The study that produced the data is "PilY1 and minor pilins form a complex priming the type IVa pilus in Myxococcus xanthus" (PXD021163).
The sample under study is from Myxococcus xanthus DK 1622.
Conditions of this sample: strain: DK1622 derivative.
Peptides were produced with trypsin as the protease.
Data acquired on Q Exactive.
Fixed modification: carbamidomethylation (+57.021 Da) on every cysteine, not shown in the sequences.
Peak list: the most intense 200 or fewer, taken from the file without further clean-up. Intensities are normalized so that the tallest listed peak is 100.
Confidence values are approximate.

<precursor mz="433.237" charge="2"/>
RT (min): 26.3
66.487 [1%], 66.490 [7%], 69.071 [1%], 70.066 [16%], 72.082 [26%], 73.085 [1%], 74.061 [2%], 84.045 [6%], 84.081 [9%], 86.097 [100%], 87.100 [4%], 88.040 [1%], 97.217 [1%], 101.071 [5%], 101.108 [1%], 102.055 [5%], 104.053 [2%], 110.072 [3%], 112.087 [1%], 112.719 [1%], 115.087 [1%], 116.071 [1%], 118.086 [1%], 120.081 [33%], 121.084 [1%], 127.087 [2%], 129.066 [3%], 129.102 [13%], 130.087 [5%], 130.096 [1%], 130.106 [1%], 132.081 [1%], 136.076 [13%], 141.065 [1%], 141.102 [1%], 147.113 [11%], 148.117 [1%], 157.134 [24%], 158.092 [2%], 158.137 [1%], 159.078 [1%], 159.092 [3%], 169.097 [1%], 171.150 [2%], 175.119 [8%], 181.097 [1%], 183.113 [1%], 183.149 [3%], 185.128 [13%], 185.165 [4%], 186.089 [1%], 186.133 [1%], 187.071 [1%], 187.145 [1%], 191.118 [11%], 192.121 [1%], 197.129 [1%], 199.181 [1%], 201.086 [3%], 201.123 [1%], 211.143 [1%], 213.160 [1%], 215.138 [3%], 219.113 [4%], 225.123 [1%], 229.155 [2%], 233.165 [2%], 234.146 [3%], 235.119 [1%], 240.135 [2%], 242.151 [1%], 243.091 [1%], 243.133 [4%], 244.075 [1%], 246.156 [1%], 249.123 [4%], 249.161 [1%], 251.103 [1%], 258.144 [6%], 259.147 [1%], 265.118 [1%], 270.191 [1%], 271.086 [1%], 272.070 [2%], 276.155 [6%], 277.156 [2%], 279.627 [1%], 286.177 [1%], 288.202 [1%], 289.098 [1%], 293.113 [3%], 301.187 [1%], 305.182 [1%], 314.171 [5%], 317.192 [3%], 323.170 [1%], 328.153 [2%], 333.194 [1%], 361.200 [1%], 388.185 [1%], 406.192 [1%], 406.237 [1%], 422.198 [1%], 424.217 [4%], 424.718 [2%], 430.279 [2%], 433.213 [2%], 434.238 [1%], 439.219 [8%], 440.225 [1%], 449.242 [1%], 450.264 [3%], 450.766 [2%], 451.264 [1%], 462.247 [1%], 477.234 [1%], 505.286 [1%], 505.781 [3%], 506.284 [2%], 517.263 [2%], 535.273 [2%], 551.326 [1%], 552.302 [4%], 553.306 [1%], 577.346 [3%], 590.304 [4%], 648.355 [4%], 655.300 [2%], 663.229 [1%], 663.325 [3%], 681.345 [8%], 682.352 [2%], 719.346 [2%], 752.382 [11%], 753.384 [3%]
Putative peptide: LAELYEK, probability 0.99
Taxon: Myxococcus xanthus | Observed mass: 864.459 Da | Order not fixed by the main ion series: none
Fragment ions: 84.045 (Imm-E-H2O), 84.081 (Imm-K-NH3), 86.097 (Imm-L/I), 87.100 (Imm-L/I iso1), 101.108 (Imm-K), 102.055 (Imm-E), 129.102 (y1-H2O+), 130.087 (y1-NH3+), 130.106 (y1-H2O+ iso1), 136.076 (Imm-Y), 147.113 (y1+), 148.117 (y1+ iso1), 157.134 (a2+), 158.137 (a2+ iso1), 185.128 (b2+), 186.133 (b2+ iso1), 201.086 (internal AE), 215.138 (internal EL-CO), 225.123 (internal EL-H2O), 243.133 (internal EL), 249.161 (internal LY-CO), 258.144 (y2-H2O+), 259.147 (y2-H2O+ iso1), 265.118 (internal YE-CO), 276.155 (y2+), 277.156 (internal LY), 286.177 (a3+), 293.113 (internal YE), 314.171 (b3+), 439.219 (y3+), 440.225 (y3+ iso1), 477.234 (internal AELY), 535.273 (y4-NH3+), 552.302 (y4+), 553.306 (y4+ iso1), 681.345 (y5+), 682.352 (y5+ iso1), 752.382 (y6+), 753.384 (y6+ iso1)